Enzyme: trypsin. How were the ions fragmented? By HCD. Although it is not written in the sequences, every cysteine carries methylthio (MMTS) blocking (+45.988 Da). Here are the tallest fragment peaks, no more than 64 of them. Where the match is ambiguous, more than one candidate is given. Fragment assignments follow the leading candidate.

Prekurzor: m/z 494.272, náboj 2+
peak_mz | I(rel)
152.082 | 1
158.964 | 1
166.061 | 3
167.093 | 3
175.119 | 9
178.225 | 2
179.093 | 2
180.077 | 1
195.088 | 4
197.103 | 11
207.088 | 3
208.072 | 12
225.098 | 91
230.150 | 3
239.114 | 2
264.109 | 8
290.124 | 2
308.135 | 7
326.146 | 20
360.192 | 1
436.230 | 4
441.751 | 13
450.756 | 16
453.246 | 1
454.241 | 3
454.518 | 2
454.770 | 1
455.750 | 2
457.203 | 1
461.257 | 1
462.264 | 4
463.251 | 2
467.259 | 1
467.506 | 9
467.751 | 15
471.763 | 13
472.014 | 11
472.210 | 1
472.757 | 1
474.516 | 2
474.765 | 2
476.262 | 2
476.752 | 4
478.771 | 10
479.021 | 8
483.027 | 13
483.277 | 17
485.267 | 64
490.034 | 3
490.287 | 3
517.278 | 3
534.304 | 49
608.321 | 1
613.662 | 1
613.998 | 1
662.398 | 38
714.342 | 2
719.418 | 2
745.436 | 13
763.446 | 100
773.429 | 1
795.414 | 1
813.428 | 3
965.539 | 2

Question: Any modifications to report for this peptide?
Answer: No, there is none to report.

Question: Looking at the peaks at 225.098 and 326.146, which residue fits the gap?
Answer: The gap amounts to 101.048; the matching residue is threonine (T) at residue mass 101.048.

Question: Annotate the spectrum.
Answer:
175.119 y_1
534.304 y_4
662.398 y_5
763.446 y_6
450.756 y_7^2
225.098 b_2
326.146 b_3
454.241 b_4
813.428 b_7
517.278 y_4-17
745.436 y_6-18
441.751 y_7-18^2
207.088 b_2-18
308.135 b_3-18
436.230 b_4-18
795.414 b_7-18
197.103 a_2
485.267 parent-18^2
230.150 TK internal
239.114 HT internal
360.192 PYV internal

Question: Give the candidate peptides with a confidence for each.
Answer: SHTKPYVR, probability 99%

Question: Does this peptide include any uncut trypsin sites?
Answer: None present.